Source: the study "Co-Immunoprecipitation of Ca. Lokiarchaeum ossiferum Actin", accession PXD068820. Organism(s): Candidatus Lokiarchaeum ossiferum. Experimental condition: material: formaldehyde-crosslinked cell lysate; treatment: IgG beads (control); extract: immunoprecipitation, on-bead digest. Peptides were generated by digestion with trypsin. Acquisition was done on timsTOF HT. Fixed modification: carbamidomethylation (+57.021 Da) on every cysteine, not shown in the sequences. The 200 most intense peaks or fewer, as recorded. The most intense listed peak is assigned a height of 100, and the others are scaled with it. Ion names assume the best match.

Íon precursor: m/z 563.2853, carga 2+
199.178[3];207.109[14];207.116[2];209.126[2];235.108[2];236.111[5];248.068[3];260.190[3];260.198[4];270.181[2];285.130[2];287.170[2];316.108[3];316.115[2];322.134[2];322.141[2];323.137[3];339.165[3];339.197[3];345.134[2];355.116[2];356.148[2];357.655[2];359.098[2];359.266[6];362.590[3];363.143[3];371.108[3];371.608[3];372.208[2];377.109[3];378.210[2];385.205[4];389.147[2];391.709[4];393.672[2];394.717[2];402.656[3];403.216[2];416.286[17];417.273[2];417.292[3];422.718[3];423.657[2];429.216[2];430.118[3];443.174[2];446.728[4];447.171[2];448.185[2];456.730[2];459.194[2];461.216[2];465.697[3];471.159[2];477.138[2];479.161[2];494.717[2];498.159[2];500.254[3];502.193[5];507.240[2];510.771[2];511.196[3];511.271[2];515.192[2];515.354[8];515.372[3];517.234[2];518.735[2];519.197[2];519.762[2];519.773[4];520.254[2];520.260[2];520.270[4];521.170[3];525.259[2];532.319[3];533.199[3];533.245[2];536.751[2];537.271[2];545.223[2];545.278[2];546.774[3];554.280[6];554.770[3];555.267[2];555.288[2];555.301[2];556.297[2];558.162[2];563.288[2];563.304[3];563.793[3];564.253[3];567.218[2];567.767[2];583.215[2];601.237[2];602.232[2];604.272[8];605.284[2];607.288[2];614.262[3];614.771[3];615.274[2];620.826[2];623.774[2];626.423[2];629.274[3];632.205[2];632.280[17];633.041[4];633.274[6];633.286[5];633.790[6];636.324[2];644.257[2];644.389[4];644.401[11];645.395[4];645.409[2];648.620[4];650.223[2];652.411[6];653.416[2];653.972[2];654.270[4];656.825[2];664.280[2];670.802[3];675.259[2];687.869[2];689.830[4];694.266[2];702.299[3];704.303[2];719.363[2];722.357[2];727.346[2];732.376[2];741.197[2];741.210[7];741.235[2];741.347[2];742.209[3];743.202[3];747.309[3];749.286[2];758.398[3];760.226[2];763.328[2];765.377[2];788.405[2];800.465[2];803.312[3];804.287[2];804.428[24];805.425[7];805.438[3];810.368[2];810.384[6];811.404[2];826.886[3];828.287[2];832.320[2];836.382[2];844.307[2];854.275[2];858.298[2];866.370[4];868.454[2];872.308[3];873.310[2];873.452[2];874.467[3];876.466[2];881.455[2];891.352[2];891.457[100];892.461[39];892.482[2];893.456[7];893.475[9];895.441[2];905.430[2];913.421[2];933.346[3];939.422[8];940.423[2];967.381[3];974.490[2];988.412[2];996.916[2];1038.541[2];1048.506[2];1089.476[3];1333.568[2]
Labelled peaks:
- y2, 260.198
- y3, 359.266
- y4, 416.286
- y5, 515.354
- y6, 644.401
- y7, 804.428
- y8, 891.457
- y9, 1038.541
- y9^2, 519.773
- b2, 235.108
- b3, 322.141
- b8, 866.370
- y8-H2O, 873.452
- y9-H2O^2, 510.771
- b7-H2O, 749.286
- a2, 207.109
- p-H2O^2, 554.280
- p-NH3^2, 554.770
- p^2, 563.288
- int. SC, 248.068
- int. GVI, 270.181
- int. CEV, 389.147
- y4 M+1, 417.292
- y9-H2O^2 M+1, 511.271
- y9^2 M+1, 520.270
- p-NH3^2 M+1, 555.267
- y6 M+1, 645.409
- y7 M+1, 805.425
- y7 M+1, 805.438
- y8 M+1, 892.461
Candidate peptides:
1) SFSCEVGVIK (high)
Mods: only the fixed ones
Elemental formula: C49H80N12O16S
Bond coverage: 8 of 9
Measured neutral mass: 1124.556 Da
Order not shown by the fragments: I9-K10